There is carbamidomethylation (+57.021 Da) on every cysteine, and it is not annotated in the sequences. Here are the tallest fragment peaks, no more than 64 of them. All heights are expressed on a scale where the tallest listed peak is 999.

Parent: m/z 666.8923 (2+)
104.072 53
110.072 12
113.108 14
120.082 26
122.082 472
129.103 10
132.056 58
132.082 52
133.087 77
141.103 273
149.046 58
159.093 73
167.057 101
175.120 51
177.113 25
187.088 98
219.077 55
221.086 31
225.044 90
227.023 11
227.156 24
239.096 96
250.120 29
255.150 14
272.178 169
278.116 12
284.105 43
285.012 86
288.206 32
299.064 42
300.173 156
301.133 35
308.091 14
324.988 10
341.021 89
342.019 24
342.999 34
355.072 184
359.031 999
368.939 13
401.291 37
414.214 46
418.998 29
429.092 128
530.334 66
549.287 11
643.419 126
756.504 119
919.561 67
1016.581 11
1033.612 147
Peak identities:
W immonium: 159.093
y1: 175.120
a2: 272.178
y2: 288.206
b2: 300.173
y3: 401.291
b3: 414.214
y4: 530.334
y5: 643.419
y6: 756.504
y7: 919.561
y8-NH3: 1016.581
y8: 1033.612
ID: LWNYLLELLR
Probability: 99%
Next best: none found
Modified residues: none
Molecular formula: C65H101N15O15
Theoretical neutral mass: 1331.7602 Da
Share of listed intensity explained: 24%
Cleavages seen: 8 of 9
Order taken from the database: L1-W2

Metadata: The study covers Ixodes scapularis and Oryctolagus cuniculus. The sample: extract: urea protein extract, trypsin digest. Proteins were digested with trypsin. The mass spectrometer used for acquisition was Q Exactive HF.